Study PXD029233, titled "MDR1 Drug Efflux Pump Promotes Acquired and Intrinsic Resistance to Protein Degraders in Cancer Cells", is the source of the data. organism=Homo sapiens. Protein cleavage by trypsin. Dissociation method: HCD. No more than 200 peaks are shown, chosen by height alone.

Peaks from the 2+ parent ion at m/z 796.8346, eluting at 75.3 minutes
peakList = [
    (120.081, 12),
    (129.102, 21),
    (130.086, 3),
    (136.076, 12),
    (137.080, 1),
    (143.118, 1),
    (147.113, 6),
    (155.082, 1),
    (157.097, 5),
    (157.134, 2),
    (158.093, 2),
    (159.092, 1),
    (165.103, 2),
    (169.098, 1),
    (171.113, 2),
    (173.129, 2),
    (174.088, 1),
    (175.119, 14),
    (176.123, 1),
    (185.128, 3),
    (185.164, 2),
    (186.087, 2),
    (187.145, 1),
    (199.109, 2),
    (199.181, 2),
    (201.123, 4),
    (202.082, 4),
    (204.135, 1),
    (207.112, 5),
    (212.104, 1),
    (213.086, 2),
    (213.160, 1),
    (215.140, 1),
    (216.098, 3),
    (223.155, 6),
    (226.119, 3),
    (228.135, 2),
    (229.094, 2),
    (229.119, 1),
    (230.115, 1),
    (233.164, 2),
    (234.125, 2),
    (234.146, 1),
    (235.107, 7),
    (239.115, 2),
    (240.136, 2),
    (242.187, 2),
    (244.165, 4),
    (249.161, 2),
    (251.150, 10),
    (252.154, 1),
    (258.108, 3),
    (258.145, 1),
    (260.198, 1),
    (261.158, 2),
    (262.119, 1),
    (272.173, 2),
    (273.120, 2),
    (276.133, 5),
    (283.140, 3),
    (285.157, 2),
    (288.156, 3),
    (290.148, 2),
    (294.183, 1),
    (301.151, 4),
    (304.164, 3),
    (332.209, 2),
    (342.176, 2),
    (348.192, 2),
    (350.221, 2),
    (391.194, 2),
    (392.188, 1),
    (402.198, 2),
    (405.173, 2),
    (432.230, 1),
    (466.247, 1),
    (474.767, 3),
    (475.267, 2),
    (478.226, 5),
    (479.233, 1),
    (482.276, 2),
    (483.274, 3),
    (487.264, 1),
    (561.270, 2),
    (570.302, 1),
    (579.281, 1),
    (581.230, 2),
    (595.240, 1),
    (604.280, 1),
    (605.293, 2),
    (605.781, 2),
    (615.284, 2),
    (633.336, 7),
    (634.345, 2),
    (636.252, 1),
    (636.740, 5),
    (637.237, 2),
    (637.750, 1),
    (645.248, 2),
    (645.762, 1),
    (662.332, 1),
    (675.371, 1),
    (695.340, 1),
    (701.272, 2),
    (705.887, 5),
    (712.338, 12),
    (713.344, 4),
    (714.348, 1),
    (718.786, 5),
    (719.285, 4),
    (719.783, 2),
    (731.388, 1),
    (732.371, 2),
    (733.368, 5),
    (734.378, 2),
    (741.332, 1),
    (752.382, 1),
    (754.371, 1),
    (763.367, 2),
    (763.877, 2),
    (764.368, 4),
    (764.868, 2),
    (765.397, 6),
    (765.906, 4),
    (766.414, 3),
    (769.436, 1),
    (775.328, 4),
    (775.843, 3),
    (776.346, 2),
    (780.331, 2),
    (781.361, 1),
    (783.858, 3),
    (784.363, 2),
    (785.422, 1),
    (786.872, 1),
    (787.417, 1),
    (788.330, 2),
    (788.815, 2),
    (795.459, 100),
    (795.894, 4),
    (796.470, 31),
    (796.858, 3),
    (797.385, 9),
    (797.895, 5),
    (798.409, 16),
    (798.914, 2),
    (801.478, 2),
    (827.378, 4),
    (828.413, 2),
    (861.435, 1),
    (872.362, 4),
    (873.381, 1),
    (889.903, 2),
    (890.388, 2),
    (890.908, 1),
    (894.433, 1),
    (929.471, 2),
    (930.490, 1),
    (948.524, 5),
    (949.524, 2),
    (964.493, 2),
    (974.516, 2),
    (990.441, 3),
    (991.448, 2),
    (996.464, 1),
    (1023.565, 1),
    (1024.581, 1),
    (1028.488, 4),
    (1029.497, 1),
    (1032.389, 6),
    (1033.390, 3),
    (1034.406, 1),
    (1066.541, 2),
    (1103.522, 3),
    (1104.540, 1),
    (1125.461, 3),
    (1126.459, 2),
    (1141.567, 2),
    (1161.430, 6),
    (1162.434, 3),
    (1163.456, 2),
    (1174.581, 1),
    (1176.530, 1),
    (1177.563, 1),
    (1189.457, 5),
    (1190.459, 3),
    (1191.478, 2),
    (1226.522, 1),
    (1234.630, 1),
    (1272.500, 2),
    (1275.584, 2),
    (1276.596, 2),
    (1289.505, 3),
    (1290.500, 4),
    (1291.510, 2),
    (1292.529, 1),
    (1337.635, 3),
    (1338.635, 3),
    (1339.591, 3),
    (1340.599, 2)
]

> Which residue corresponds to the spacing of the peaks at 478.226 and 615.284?
A difference of 137.058 is observed; it matches histidine (H), residue mass 137.059.

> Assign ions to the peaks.
120.081 = immonium F; 129.102 = a1; 157.097 = b1; 158.093 = y1-NH3; 175.119 = y1; 176.123 = y1 isotope; 273.120 = y2-NH3; 290.148 = y2; 304.164 = b2; 391.194 = y3; 405.173 = internal-FQE; 432.230 = b3; 478.226 = y4; 479.233 = y4 isotope; 561.270 = b4; 581.230 = y9++; 615.284 = y5; 636.252 = y10-H2O++; 636.740 = y10-NH3++; 637.237 = y10-NH3++ isotope; 645.248 = y10++; 701.272 = b11-NH3++; 712.338 = y6; 713.344 = y6 isotope; 714.348 = y6 2nd isotope; 718.786 = y11++; 719.285 = y11++ isotope; 719.783 = y11++ 2nd isotope; 788.330 = precursor-NH3++; 872.362 = y7; 1032.389 = y8; 1033.390 = y8 isotope; 1161.430 = y9; 1162.434 = y9 isotope; 1289.505 = y10; 1290.500 = y10 isotope; 1291.510 = y10 2nd isotope

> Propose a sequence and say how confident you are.
[Carbamyl]-LFQEC[Carbamidomethyl]C[Carbamidomethyl]PHSTDR
Confidence: probable
Competing matches: none in contention

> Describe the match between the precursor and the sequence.
The m/z should be 796.8327 in theory, so the error is +2.4 ppm.

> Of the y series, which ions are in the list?
y1, y2, y3, y4, y5, y6, y7, y8, y9, y10 and y11.